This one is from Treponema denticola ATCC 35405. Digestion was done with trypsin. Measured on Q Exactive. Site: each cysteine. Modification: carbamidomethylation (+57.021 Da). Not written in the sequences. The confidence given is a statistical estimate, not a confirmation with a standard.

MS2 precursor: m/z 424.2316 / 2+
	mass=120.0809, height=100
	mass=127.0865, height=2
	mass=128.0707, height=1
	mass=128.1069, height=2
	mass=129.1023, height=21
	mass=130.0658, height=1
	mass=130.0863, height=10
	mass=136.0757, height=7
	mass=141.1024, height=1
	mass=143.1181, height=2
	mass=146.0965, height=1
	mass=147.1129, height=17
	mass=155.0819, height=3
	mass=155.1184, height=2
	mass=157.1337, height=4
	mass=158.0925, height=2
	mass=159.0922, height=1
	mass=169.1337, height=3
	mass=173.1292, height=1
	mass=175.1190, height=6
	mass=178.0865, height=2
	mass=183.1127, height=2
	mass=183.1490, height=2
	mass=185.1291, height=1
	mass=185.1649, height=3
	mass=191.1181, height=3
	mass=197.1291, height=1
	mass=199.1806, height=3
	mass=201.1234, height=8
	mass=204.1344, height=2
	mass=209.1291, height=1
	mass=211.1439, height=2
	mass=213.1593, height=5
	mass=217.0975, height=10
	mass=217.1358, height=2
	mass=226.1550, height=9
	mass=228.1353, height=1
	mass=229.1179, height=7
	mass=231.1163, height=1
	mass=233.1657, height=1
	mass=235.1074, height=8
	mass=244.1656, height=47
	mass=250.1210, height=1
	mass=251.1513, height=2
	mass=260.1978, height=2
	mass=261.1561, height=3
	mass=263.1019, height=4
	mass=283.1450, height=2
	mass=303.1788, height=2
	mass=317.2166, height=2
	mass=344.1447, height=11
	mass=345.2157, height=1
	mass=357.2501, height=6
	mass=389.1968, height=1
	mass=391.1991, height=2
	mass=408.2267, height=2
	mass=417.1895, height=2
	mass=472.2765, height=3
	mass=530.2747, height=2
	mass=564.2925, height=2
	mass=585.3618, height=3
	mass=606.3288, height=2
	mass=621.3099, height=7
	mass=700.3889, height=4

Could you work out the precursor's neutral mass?
Neutral mass: 846.449 Da; formula: (m/z − 1.00728) × 2.

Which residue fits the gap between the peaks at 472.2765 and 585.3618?
The residue mass of leucine or isoleucine (L/I) is 113.0841, which matches the gap of 113.0853.

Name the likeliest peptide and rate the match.
- FDIDLPK, near certain

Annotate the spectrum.
imm F = 120.0809, y(1)-H2O+ = 129.1023, y(1)-NH3+ = 130.0863, y(1)+ = 147.1129, LP-CO internal = 183.1490, DI-CO internal = 201.1234, LP internal = 211.1439, y(2)-H2O+ = 226.1550, DI internal = 229.1179, a(2)+ = 235.1074, y(2)+ = 244.1656, b(2)+ = 263.1019, DID internal = 344.1447, y(3)+ = 357.2501, y(4)+ = 472.2765, y(5)+ = 585.3618, y(6)+ = 700.3889

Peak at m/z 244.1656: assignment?
Ion: y(2)+. m/z: 244.1656. Corresponds to the last 2 residues (PK), charge 1+.

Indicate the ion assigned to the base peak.
At m/z 120.0809: imm F, corresponding to the immonium ion of phenylalanine.

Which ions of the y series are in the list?
y1, y2, y3, y4, y5 and y6.